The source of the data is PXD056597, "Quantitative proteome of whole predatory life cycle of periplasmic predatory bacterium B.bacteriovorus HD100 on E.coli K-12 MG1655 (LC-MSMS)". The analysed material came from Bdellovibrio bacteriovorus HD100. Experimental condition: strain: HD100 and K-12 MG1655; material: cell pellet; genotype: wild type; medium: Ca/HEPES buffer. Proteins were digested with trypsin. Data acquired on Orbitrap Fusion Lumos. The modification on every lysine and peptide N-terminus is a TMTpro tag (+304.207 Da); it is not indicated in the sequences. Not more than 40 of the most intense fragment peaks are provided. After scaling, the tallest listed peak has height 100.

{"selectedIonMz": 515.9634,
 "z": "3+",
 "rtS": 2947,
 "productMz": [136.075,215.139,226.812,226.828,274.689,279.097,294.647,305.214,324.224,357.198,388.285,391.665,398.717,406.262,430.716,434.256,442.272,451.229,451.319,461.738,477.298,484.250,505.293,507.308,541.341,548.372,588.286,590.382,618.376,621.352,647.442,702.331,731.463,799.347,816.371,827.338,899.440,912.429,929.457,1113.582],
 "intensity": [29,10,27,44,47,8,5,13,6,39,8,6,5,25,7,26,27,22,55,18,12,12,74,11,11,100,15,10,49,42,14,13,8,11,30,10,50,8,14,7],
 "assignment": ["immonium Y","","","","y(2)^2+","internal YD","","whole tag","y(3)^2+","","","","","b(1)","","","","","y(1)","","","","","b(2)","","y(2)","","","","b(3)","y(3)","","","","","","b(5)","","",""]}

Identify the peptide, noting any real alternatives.
TTNYDVPK, near certain
Probable co-eluting peptide: EAIINNHFER (3+), giving 451.23 y(3); 505.29 b(2); 588.29 y(4); 618.38 b(3); 702.33 y(5); 731.46 b(4); 816.37 y(6); 929.46 y(7); 1113.58 y(9)